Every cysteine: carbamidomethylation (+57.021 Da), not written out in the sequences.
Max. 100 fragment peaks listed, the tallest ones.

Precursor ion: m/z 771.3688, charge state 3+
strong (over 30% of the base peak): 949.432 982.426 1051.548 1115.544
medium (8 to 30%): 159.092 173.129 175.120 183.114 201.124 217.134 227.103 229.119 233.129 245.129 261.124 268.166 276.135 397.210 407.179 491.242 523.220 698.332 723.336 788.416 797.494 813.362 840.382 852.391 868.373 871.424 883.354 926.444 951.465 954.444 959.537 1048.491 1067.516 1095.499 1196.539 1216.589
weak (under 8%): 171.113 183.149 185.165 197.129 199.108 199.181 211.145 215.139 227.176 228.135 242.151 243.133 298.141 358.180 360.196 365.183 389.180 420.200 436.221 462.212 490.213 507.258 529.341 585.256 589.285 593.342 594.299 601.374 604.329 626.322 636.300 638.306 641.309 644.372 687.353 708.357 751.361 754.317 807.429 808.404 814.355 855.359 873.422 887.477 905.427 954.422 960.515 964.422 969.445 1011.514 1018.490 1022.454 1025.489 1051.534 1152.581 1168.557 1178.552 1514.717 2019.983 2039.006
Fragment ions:
- 949.43: y9
- 852.39: y8
- 159.09: Imm-W
- 868.37: b6
- 397.21: internal-PGLE
- 723.34: y7
- 276.14: b2
- 1048.49: y10
- 245.13: y5-H2O^2+
- 840.38: a6
- 261.12: y2-NH3
- 268.17: internal-PGL
- 462.21: b3
- 507.26: y5
- 1022.45: b8
- 365.18: y3
- 436.22: y4
- 636.30: y6
- 589.29: y11^2+
Call: FQWYGWPGLEVPESEAASMK (confidence 0.90)
Chemical formula: C108H150N24O31S
Precursor error: +9.8 ppm
Share of listed intensity explained: 26%
Bonds covered: 13 of 19
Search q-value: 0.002
Source protein: Trehalose-6-phosphate synthase (SMACR_06043, A0A8S8ZHB7)
Protein's organism: Sordaria macrospora

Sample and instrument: Source organism: Sordaria macrospora. Sample details: material: mycelium; medium: Sordaria Westergaard's medium with 50 nM biotin and 40 mg/L arginine; time: 4 days growth; treatment: biotin boost 10 µM, 30 min; extract: biotin affinity purification (Strep-Tactin). The digesting enzyme was trypsin. MS/MS acquired on Q Exactive HF. Fragments with a clear isotope pattern were recalculated as singly charged ions.